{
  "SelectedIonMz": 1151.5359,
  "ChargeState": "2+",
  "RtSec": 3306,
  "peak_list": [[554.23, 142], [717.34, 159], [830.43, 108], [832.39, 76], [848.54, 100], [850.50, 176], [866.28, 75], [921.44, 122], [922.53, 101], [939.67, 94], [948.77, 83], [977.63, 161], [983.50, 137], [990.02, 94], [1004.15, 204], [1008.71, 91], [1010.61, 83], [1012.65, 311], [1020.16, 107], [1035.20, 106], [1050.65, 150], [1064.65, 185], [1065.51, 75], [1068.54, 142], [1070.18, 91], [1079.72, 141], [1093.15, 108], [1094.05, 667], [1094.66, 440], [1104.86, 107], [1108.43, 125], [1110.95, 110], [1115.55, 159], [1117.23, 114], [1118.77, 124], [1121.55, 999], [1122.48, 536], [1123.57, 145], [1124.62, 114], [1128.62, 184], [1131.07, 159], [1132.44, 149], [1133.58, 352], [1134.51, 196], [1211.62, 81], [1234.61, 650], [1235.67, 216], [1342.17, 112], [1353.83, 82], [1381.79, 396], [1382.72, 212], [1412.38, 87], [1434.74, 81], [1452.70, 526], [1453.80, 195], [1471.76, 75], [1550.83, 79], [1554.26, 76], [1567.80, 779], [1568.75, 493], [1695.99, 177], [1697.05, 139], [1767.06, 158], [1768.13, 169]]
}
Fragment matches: 554.23 y4 | 830.43 y6 | 977.63 y7 | 1064.65 y8 | 1121.55 y9 | 1234.61 y10 | 1381.79 y11 | 1452.70 y12 | 1567.80 y13 | 1695.99 y14 | 848.54 y14++ | 1767.06 y15 | 948.77 y16++ | 1012.65 y17++ | 1094.05 y18++ | 850.50 b7 | 921.44 b8 | 1068.54 b9 | 1434.74 y12-H2O | 1550.83 y13-NH3 | 832.39 b7-H2O | 1050.65 b9-H2O | 717.34 y5 or b6-H2O | 939.67 b16++ or y16-H2O++ | 1065.51 y8 isotope | 1122.48 y9 isotope | 1235.67 y10 isotope | 1382.72 y11 isotope | 1453.80 y12 isotope | 1568.75 y13 isotope | 1697.05 y14 isotope | 1768.13 y15 isotope
Candidate: N[Deamidated]YQEAKDAFLGSFLYEYSR, probability 75%; alternatively NYQ[Deamidated]EAKDAFLGSFLYEYSR, probability 20%
The doubt is over which residue is modified.
Protein's organism: Bos taurus

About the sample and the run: Sampled organism(s): Staphylococcus aureus. Cleaved with trypsin. Instrument = LTQ Orbitrap Elite; fragmentation = CID. Fragment tolerance: 0.5 m/z.